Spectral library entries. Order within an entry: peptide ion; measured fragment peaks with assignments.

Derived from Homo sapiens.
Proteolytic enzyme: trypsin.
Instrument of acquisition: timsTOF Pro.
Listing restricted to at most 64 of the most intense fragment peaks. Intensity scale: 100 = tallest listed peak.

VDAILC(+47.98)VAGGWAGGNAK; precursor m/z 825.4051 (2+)
215.103 5 "b2+", 280.132 6, 286.142 9 "b3+", 332.191 6 "y3+", 351.201 6,
364.156 4, 371.231 9 "a4+", 380.160 5, 397.172 4, 399.222 16 "b4+",
399.233 5, 413.239 6 "int. DAIL", 429.205 5 "y5-NH3+", 446.239 13 "y5+", 466.300 4,
468.254 5, 476.182 5, 497.237 4, 512.305 10 "b5+", 514.324 5,
518.274 10, 544.776 4, 552.342 6, 556.258 7, 567.316 17,
581.333 14, 583.357 4, 588.265 4, 622.784 5, 651.334 4,
652.400 4, 662.822 9, 663.305 13 "b6+", 669.350 9, 674.368 20,
680.401 10, 703.341 6 "y7+", 703.364 4, 712.389 6, 714.360 6,
714.864 6, 720.315 5, 721.395 100, 730.318 6, 734.373 8 "a7+",
761.380 6, 762.370 19 "b7+", 768.397 6, 768.416 11, 773.443 15,
784.374 4, 805.077 5, 817.394 27 "y9+", 818.401 30, 827.450 4,
886.525 4, 888.430 65 "y10+", 987.493 4 "y11+", 987.570 7, 1102.612 4,
1138.490 10 "y12+", 1151.634 6, 1215.673 9, 1251.583 8 "y13+"
Chance of being right: 90%